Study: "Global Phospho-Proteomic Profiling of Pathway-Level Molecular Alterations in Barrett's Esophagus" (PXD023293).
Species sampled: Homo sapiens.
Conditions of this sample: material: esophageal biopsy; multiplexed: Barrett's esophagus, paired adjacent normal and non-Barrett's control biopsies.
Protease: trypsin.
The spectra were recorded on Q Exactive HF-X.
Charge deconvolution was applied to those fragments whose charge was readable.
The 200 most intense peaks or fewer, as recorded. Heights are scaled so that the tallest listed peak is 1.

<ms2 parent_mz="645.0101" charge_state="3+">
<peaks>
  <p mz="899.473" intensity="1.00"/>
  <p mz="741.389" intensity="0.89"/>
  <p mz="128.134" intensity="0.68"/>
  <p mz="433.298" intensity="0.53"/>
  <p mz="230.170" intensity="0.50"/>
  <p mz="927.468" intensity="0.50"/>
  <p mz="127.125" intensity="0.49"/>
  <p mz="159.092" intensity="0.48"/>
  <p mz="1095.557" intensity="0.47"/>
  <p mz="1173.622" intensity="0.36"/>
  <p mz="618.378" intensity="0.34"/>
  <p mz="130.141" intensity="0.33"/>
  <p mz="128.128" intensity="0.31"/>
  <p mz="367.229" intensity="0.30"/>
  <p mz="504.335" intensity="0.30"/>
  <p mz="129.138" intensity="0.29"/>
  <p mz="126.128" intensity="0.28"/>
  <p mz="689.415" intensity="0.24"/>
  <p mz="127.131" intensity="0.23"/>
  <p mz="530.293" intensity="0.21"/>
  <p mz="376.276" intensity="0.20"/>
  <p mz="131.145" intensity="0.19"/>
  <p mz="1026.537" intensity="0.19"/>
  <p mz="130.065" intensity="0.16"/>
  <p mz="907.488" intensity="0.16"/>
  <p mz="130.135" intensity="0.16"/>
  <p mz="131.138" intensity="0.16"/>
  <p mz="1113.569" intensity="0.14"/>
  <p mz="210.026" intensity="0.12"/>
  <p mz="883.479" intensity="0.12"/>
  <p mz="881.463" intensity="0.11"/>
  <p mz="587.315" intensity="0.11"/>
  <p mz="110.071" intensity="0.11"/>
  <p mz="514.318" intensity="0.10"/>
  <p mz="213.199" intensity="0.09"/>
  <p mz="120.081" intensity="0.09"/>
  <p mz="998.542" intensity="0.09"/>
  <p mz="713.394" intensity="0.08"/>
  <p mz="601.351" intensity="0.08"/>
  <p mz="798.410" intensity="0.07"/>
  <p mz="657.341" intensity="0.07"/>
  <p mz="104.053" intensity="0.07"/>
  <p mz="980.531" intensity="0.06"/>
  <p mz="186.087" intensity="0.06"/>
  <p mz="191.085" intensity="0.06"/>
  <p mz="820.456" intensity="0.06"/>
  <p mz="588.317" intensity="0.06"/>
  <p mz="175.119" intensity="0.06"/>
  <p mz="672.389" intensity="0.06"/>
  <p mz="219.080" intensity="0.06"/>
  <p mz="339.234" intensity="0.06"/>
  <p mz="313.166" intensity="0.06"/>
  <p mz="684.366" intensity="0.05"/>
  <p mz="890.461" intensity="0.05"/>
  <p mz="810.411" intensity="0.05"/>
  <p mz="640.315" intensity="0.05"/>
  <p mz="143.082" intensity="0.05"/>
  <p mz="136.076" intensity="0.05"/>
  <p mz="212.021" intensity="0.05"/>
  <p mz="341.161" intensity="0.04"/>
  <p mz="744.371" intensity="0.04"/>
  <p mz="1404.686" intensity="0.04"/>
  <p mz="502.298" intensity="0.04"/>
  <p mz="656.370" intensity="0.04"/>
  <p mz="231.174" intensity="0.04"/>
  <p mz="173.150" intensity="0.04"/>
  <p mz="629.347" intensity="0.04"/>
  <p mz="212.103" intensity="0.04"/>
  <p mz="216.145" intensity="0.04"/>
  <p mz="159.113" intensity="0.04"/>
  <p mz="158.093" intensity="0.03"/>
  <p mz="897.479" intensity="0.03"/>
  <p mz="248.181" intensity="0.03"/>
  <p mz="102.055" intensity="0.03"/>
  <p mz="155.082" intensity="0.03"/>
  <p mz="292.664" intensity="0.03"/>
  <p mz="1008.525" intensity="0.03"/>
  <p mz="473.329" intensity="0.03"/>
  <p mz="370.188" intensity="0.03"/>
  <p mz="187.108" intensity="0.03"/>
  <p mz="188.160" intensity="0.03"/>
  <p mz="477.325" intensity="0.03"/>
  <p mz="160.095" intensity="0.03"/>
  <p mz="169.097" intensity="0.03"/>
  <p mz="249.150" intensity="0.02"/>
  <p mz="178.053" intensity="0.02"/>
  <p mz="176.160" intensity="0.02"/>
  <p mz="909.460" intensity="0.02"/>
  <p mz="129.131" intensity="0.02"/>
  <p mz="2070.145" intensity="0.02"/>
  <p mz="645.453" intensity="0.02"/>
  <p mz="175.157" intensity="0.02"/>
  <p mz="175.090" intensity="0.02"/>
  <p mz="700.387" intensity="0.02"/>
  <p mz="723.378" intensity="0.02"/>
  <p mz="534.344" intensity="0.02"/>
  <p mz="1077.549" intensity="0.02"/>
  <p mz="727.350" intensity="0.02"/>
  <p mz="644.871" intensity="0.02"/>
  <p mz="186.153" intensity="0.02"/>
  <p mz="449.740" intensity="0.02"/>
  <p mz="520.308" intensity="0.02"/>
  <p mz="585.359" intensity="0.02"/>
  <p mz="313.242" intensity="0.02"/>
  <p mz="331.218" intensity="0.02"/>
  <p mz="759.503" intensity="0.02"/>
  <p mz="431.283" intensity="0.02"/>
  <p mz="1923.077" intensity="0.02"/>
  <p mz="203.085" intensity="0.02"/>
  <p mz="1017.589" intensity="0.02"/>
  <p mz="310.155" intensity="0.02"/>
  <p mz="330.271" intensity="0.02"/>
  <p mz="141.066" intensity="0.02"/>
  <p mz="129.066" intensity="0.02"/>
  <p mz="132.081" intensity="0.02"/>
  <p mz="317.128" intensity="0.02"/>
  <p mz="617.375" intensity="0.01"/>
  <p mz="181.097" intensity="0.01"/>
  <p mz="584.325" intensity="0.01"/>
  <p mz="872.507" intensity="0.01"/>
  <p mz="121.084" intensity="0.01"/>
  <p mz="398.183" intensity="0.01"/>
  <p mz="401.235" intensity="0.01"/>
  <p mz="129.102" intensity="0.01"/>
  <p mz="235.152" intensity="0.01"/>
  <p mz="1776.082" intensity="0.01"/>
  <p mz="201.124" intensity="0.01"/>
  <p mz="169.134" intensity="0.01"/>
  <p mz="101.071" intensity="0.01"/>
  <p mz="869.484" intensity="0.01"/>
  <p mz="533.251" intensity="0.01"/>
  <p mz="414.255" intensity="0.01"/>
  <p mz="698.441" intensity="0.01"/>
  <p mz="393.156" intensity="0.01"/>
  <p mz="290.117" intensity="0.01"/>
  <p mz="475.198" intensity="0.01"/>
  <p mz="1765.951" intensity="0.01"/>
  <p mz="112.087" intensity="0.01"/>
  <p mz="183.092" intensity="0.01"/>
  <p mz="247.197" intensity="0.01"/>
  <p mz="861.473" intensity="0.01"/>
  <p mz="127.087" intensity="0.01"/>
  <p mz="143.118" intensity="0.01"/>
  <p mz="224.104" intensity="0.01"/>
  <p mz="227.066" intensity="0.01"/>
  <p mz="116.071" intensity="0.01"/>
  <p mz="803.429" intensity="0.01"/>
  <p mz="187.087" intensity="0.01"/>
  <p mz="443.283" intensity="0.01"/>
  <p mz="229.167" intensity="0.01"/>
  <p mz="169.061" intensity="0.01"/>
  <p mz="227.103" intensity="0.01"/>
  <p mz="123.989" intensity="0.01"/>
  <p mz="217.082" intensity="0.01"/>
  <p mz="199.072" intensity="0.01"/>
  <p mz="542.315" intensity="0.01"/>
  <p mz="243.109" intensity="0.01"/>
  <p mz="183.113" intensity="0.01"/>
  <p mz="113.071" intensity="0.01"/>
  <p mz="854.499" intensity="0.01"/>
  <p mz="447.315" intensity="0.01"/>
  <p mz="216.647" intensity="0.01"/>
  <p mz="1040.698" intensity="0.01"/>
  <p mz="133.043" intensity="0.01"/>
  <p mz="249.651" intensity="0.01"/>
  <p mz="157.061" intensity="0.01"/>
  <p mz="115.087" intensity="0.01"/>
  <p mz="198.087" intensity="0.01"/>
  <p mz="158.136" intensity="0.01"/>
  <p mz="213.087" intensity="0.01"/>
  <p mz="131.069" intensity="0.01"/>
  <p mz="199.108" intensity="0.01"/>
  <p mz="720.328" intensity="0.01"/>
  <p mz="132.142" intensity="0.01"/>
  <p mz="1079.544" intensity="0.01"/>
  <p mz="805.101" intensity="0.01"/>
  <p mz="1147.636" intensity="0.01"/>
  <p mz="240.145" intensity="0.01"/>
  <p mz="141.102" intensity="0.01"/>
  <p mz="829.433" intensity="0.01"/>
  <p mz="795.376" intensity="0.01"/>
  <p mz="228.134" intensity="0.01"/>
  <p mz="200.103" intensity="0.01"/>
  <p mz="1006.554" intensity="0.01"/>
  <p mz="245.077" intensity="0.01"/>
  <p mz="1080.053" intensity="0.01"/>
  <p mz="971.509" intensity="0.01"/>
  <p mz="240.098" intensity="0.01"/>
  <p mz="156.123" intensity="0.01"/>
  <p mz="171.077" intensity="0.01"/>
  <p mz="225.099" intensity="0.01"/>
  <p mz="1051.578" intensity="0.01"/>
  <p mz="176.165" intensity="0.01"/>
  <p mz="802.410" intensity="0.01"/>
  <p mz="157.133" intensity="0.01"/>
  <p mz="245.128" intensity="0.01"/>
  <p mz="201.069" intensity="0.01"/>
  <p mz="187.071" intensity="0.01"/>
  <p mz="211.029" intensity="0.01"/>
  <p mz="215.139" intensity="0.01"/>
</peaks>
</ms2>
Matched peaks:
* 376.276 = y1
* 433.298 = y2
* 504.335 = y3
* 618.378 = y4
* 689.415 = y5
* 820.456 = y6
* 907.488 = y7
* 1006.554 = y8
* 367.229 = b1
* 530.293 = b2
* 587.315 = b3
* 684.366 = b4
* 741.389 = b5
* 927.468 = b6
* 1026.537 = b7
* 1113.569 = b8
* 601.351 = y4-NH3
* 672.389 = y5-NH3
* 803.429 = y6-NH3
* 890.461 = y7-NH3
* 723.378 = b5-H2O
* 909.460 = b6-H2O
* 1008.525 = b7-H2O
* 1095.557 = b8-H2O
* 339.234 = a1
* 502.298 = a2
* 656.370 = a4
* 713.394 = a5
* 899.473 = a6
* 998.542 = a7
* 101.071 = int. AG-CO
* 127.087 = int. GP-CO
* 129.066 = int. AG
* 155.082 = int. GP
* 158.093 = int. AN-CO
* 159.113 = int. VS-CO
* 169.097 = int. VS-H2O
* 175.090 = int. MA-CO
* 186.087 = int. AN
* 187.108 = int. VS
* 191.085 = int. SM-CO
* 201.069 = int. SM-H2O
* 203.085 = int. MA
* 212.103 = int. GPG
* 219.080 = int. SM
* 243.109 = int. NAG
* 290.117 = int. SMA
* 317.128 = int. MAN
* 341.161 = int. PGW
* 398.183 = int. GPGW
* 104.053 = immonium M
* 110.071 = immonium H
* 136.076 = immonium Y
* 159.092 = immonium W
* 230.170 = cleaved tag
* 126.128 = reporter ion
* 127.125 = reporter ion
* 127.131 = reporter ion
* 128.128 = reporter ion
* 128.134 = reporter ion
* 129.131 = reporter ion
* 129.138 = reporter ion
* 130.135 = reporter ion
* 130.141 = reporter ion
* 131.138 = reporter ion
* 131.145 = reporter ion
* 132.142 = reporter ion isotope
* 160.095 = immonium W isotope
* 231.174 = cleaved tag isotope
* 588.317 = b3 isotope
Matches:
1. [+229.1629]-HYGPGWVSMANAGK[+229.1629] | 99%
Chemical formula: C82[13C]8H135N21[15N]2O22S; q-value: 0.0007; From protein: Peptidyl-prolyl cis-trans isomerase B (PPIB, P23284); Position in protein: 132-145; Precursor neutral mass: 1932.008 Da